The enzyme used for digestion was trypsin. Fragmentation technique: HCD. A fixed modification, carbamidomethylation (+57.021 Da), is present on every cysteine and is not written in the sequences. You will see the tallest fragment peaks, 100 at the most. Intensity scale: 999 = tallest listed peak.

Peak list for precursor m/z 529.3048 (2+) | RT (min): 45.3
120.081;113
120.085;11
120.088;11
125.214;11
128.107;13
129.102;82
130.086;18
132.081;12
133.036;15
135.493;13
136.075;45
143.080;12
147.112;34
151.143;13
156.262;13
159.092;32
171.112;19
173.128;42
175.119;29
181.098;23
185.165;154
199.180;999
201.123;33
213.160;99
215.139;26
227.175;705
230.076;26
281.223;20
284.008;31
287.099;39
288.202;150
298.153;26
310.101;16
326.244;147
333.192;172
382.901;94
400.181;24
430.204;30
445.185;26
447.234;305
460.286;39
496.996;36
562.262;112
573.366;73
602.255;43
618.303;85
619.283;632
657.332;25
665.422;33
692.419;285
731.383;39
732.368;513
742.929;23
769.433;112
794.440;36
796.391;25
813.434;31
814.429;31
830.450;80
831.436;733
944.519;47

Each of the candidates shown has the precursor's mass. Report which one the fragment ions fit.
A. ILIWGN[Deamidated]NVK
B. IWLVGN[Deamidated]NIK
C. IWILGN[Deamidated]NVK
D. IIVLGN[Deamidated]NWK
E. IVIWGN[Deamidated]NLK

D; IIVLGN[Deamidated]NWK. Matched b and y ions: 4 for A, 2 for B, 2 for C, 10 for D and 5 for E.

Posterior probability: 95%
What each peak is:
- y1-H2O+, 129.102
- y1-NH3+, 130.086
- y1+, 147.112
- immonium W, 159.092
- int LG, 171.112
- int IV-CO, 185.165
- a2+, 199.180
- int IV, 213.160
- b2+, 227.175
- int N[Deamidated]N, 230.076
- int GN[Deamidated]N, 287.099
- b3+, 326.244
- y2+, 333.192
- int LGN[Deamidated]N, 400.181
- y3-NH3+, 430.204
- y3+, 447.234
- y4+, 562.262
- y5-NH3+, 602.255
- y5+, 619.283
- y6+, 732.368
- y7+, 831.436
- y8+, 944.519